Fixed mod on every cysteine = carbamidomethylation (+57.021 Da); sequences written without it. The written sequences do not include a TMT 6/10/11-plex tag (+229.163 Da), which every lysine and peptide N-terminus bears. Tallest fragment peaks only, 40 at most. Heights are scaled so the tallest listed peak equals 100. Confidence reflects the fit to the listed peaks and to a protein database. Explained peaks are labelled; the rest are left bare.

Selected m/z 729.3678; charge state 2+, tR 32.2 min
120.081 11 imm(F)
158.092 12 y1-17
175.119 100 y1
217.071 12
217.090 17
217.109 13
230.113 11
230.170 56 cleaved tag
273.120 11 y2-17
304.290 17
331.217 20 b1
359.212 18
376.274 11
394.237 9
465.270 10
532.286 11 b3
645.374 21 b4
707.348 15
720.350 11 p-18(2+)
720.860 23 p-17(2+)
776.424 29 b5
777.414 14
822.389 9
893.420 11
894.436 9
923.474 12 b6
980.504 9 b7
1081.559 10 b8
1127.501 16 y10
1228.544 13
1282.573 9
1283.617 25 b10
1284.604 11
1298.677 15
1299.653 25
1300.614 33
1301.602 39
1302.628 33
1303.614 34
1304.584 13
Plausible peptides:
- TNSLMFGTSDR (99%)
Molecular formula: C58[13C]4H101N16[15N]O21S
Error: +1.9 ppm
Bond coverage: 8 of 10
From protein: Somatotropin (Gh1, P01244)
Protein's organism: Rattus norvegicus
Neutral mass: 1456.721 Da
Termini: one end was not made by the enzyme

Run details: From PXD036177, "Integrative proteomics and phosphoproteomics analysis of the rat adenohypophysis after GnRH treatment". Material from Rattus norvegicus was analysed. The sample: material: adenohypophysis; multiplexed conditions: negative control and GnRH (gonadorelin) treated. Digestion was done with trypsin. The peptide ions were fragmented by HCD; the mass spectrometer was Q Exactive HF.